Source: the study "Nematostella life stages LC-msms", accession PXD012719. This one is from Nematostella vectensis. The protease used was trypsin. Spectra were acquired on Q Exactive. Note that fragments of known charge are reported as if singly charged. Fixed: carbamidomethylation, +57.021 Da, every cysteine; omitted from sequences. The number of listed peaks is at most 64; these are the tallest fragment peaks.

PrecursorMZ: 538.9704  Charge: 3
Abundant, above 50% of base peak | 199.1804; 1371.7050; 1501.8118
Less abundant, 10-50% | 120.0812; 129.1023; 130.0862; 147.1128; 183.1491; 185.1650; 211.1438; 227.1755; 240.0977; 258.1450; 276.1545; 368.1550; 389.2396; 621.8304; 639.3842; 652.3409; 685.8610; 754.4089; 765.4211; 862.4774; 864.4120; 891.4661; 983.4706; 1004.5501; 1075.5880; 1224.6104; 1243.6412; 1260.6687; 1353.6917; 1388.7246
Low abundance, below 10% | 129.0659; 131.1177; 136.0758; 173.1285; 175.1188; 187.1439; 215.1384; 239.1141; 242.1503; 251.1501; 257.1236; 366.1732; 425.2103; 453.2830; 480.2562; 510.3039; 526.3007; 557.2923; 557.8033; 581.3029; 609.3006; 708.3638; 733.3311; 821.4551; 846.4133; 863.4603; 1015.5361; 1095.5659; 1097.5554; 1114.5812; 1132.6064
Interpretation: ILQQQLHDLHLEK 99%
Modifications: none | Chemical formula: C72H119N21O21 | Calculated monoisotopic mass: 1613.8889 Da | Precursor error: +0.3 ppm | Intensity explained: 57% | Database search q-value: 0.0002 | Protein's organism: Nematostella vectensis | Stretches of unproven order: none
Interpreted peaks:
1371.7050: y11-NH3
199.1804: a2
1501.8118: y12
1243.6412: y10-NH3
891.4661: y7
685.8610: y11-H2O 2+
1388.7246: y11
129.1023: y1-H2O
147.1128: y1
621.8304: y10-H2O 2+
258.1450: y2-H2O
754.4089: y6
227.1755: b2
389.2396: y3
1260.6687: y10
639.3842: y5
276.1545: y2
1004.5501: y8
130.0862: y1-NH3
526.3007: y4
242.1503: internal-LQ
257.1236: internal-QQ
251.1501: internal-LH
557.8033: y9-H2O 2+
1132.6064: y9
480.2562: b8-NH3 2+